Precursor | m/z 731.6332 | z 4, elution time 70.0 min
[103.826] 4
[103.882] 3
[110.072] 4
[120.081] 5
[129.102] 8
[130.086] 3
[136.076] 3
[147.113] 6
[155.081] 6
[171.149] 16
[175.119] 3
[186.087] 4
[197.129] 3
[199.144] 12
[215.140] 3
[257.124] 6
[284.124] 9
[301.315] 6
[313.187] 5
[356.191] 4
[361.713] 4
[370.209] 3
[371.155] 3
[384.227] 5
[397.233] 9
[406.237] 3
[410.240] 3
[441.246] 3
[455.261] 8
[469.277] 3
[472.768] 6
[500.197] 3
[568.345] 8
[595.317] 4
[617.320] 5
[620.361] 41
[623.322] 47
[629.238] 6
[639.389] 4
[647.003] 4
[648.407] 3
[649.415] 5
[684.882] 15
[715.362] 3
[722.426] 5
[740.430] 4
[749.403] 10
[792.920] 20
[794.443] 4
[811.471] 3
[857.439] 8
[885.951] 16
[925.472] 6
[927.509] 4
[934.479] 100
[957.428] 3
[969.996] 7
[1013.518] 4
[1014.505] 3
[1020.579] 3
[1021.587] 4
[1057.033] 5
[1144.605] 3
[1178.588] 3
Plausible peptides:
* VVNAAIATASSAPGESEEPVVPSASRGLTR - confident, 99%
Modified residues: none
Precursor mass error: -0.3 ppm
Bonds covered: 19 of 29
Protein: Spectrin beta chain (Sptbn2, Q68FG2)
Organism: Mus musculus
Peak assignments: {"155.081": "internal PG", "171.149": "a2", "175.119": "y1", "186.087": "internal NA", "197.129": "internal PV", "199.144": "b2", "215.140": "internal LT", "257.124": "internal NAA", "284.124": "internal PGE", "313.187": "b3", "356.191": "internal VNAA", "370.209": "internal NAAI", "371.155": "internal PGES", "384.227": "b4", "455.261": "b5", "472.768": "y9^2", "500.197": "internal PGESE", "568.345": "b6", "620.361": "y12^2", "623.322": "y18^3", "629.238": "internal PGESEE", "639.389": "b7", "647.003": "y19^3", "684.882": "y13^2", "722.426": "b8-H2O", "740.430": "b8", "749.403": "y14^2", "792.920": "y15^2", "794.443": "b9-NH3", "811.471": "b9", "857.439": "y16^2", "885.951": "y17^2", "925.472": "y18-H2O^2", "927.509": "y9-NH3", "934.479": "y18^2", "969.996": "y19^2", "1013.518": "y20^2", "1057.033": "y21^2", "1178.588": "y24^2"}

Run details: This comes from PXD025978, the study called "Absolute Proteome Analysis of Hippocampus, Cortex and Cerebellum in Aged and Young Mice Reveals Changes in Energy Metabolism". The analysed material came from Mus musculus. The sample: strain: C57BL/10J; extract: SDS lysate, MED FASP LysC and trypsin digest. Digested with trypsin. MS instrument: Q Exactive HF | fragmentation: HCD.